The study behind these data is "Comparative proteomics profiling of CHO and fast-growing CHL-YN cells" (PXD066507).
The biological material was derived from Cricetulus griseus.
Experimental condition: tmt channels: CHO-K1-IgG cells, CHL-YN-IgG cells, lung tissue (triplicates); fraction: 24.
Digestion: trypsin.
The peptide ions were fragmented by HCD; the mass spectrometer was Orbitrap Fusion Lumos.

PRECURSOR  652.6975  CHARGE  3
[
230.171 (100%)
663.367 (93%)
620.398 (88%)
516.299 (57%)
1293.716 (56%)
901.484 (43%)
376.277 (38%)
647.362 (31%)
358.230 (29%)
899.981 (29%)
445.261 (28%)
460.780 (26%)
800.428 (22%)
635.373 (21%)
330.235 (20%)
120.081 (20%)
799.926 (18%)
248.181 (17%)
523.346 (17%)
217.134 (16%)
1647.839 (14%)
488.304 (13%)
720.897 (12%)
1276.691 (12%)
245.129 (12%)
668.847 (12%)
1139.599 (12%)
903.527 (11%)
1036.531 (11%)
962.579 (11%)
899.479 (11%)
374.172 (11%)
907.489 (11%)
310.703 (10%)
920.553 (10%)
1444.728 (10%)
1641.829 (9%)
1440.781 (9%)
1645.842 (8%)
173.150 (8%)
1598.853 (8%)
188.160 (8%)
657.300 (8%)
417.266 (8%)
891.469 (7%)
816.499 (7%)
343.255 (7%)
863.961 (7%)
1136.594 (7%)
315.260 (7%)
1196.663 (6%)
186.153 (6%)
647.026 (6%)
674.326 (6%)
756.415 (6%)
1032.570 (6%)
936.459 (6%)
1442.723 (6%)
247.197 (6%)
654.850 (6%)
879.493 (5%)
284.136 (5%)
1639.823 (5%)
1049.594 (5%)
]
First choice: (tmt)-QSAFPFESGRPFK(tmt)
Match confidence: 99%
Chemical formula: C86[13C]8H140N20[15N]2O23 | Monoisotopic mass: 1955.0671 Da | Matched intensity: 77% | Order taken from the database: G9-R10
Marked peaks:
[
230.171 (100%) <cleaved tag>
663.367 (93%) <b4>
620.398 (88%) <y3>
516.299 (57%) <b3>
1293.716 (56%) <y9>
901.484 (43%) <?>
376.277 (38%) <y1>
647.362 (31%) <y9++>
358.230 (29%) <b1>
899.981 (29%) <?>
445.261 (28%) <b2>
460.780 (26%) <y6++>
800.428 (22%) <y12++ M+1>
635.373 (21%) <a4>
330.235 (20%) <a1>
120.081 (20%) <imm F>
799.926 (18%) <y12++>
248.181 (17%) <?>
523.346 (17%) <y2>
217.134 (16%) <int(FP-CO)>
1647.839 (14%) <?>
488.304 (13%) <a3>
720.897 (12%) <y10++>
1276.691 (12%) <y9-NH3>
245.129 (12%) <int(FP)>
668.847 (12%) <b10++>
1139.599 (12%) <?>
903.527 (11%) <y6-NH3>
1036.531 (11%) <b7>
962.579 (11%) <?>
899.479 (11%) <?>
374.172 (11%) <int(PFE)>
907.489 (11%) <b6>
310.703 (10%) <y3++>
920.553 (10%) <y6>
1444.728 (10%) <?>
1641.829 (9%) <?>
1440.781 (9%) <y10>
1645.842 (8%) <?>
173.150 (8%) <?>
1598.853 (8%) <y12>
188.160 (8%) <?>
657.300 (8%) <?>
417.266 (8%) <y5++>
891.469 (7%) <?>
816.499 (7%) <y5-NH3>
343.255 (7%) <?>
863.961 (7%) <?>
1136.594 (7%) <?>
315.260 (7%) <?>
1196.663 (6%) <y8>
186.153 (6%) <?>
647.026 (6%) <p-NH3+++>
674.326 (6%) <int(PFESGR)>
756.415 (6%) <y11++>
1032.570 (6%) <y7-NH3>
936.459 (6%) <?>
1442.723 (6%) <?>
247.197 (6%) <?>
654.850 (6%) <?>
879.493 (5%) <a6>
284.136 (5%) <?>
1639.823 (5%) <?>
1049.594 (5%) <y7>
]